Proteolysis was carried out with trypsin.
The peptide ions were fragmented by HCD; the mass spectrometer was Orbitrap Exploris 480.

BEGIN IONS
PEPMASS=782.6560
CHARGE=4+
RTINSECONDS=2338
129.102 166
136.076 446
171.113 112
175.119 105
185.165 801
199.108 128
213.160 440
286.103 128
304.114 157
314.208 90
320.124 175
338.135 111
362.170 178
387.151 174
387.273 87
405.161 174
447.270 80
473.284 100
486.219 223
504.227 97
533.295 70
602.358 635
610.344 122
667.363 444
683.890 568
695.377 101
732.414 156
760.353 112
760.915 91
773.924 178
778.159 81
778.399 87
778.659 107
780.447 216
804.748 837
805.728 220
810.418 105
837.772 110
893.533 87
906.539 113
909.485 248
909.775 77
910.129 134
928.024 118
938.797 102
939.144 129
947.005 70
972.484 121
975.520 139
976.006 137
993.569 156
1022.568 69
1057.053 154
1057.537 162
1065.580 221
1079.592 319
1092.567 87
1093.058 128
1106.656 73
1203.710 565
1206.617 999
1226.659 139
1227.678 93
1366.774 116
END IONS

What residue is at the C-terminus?
Arginine [R].

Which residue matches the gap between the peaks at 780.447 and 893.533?
The match is leucine or isoleucine (L/I): gap 113.086, residue mass 113.084.

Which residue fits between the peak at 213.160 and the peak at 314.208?
The gap comes to 101.048. The residue that fits is threonine (T), residue mass 101.048.

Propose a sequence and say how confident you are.
VLTSDTVPMAYGPKVDCVSVGDLLGHAVQR [firm]

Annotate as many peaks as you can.
- imm. Y, 136.076
- int(LG), 171.113
- y_1, 175.119
- a_2, 185.165
- b_2, 213.160
- int(TSD-H2O), 286.103
- int(TSD), 304.114
- b_3, 314.208
- int(TSDT), 405.161
- y_8++, 447.270
- y_4, 473.284
- y_10++, 533.295
- y_5, 610.344
- y_6, 667.363
- prec-H2O++++, 778.159
- prec-NH3++++, 778.399
- y_7, 780.447
- y_23+++, 804.748
- y_24+++, 837.772
- y_8, 893.533
- y_27+++, 938.797
- y_18++, 947.005
- y_28+++, 972.484
- y_19++, 975.520
- y_20++, 1057.053
- y_10, 1065.580
- y_21++, 1092.567
- y_23++, 1206.617
Likely also present: TPYPLSYLKDVIR (2+, m/z 782.94): b_2 199.108, b_3 362.170, y_3 387.273, y_7 906.539, y_8 993.569, y_9 1106.656, y_10 1203.710, y_11 1366.774